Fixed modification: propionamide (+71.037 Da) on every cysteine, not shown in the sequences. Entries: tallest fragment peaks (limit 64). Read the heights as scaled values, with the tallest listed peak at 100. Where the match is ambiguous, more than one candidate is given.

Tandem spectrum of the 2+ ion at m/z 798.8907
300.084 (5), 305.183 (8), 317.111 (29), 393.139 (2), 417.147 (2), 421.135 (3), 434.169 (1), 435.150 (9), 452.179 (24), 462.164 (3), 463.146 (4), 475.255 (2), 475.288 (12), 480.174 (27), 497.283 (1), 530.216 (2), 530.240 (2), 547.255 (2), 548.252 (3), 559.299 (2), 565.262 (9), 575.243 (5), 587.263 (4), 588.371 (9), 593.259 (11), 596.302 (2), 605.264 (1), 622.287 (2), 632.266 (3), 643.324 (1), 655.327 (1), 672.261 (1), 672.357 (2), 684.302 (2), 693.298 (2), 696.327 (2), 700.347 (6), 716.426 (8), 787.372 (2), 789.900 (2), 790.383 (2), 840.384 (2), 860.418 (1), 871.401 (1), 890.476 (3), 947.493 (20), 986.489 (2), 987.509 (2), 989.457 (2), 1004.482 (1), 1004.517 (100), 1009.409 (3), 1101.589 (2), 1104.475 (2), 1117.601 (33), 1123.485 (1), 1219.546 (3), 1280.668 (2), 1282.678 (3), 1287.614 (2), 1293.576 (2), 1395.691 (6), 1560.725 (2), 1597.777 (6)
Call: SNDYIGGCQLGISAK - 99%
Formula: C67H109N19O24S | Monoisotopic mass: 1595.7614 Da | Mass error: +3.4 ppm | Matched intensity: 79% | Bonds covered: 10 of 14 | Protein: Rabphilin-3A (RPH3A, Q9Y2J0) | Location: 647-661 | Species: Homo sapiens
Fragment annotation: b3-NH3 300.084, y3 305.183, b3 317.111, internal-NDY 393.139, a4 452.179, b4-H2O 462.164, b4-NH3 463.146, y5 475.288, b4 480.174, y11++ 559.299, a5 565.262, b5-H2O 575.243, y6 588.371, b5 593.259, b6-H2O 632.266, y7 716.426, precursor-NH3++ 790.383, y8 890.476, y9 947.493, y10-NH3 987.509, y10 1004.517, b9 1009.409, b10-H2O 1104.475, y11 1117.601, y12 1280.668, y13 1395.691

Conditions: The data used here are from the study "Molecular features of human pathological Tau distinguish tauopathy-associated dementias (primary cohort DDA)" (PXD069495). Sampled organism(s): Homo sapiens. Conditions of this sample: material: cerebral cortex; clinical group: chronic traumatic encephalopathy; extract: sarkosyl-insoluble fraction. Proteins were digested with trypsin. Spectrometer: timsTOF Pro.